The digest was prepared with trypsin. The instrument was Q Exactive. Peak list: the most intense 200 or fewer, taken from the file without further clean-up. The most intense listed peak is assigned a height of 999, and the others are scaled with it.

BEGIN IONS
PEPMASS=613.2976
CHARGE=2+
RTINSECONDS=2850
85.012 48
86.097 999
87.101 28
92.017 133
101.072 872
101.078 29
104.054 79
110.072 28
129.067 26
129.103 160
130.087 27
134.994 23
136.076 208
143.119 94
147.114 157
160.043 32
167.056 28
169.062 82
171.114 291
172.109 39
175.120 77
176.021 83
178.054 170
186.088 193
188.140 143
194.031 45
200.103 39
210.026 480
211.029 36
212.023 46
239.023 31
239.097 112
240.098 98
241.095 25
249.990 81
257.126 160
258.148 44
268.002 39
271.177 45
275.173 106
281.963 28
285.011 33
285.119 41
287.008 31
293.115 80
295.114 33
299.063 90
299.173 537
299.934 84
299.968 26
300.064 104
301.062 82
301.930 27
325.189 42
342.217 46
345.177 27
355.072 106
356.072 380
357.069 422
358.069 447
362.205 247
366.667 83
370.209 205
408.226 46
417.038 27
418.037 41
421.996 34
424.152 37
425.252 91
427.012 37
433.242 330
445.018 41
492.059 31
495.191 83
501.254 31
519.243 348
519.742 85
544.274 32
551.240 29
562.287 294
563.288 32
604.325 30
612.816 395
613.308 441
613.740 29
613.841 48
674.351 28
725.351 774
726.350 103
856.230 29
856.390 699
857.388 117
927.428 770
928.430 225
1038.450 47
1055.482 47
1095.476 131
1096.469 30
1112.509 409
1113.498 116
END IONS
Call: LGQAMYEASQK
Est. probability: 99%
Close rivals: none in contention
Modifications: none | Formula: C52H84N14O18S | Monoisotopic mass: 1224.5809 Da | Observed mass: 1224.581 Da | Stretches of unproven order: none
Identified fragments: imm. L/I = 86.097, imm. Q = 101.072, y6 = 725.351, y8 = 927.428, y7 = 856.390, b3 = 299.173, y10 = 1112.509, y9-H2O++ = 519.243, y4 = 433.242, y5 = 562.287, b2 = 171.114, y3 = 362.205, y8 isotope = 928.430, imm. Y = 136.076, b4 = 370.209, int(GQ) = 186.088, y1-H2O = 129.103, int(GQA) = 257.126, y1 = 147.114, y10-NH3 = 1095.476, y7 isotope = 857.388, y2 = 275.173, y6 isotope = 726.350, a2 = 143.119, y9-H2O++ isotope = 519.742, int(AMYE) = 495.191, int(YE) = 293.115, imm. M = 104.054, y9 = 1055.482, y9-NH3 = 1038.450, a4 = 342.217, a3 = 271.177, y2-NH3 = 258.148, int(QA-CO) = 172.109, int(QA) = 200.103, int(MY) = 295.114, y5-H2O = 544.274, y5 isotope = 563.288, b5 = 501.254, imm. L/I isotope = 87.101, y1-NH3 = 130.087, y3-NH3 = 345.177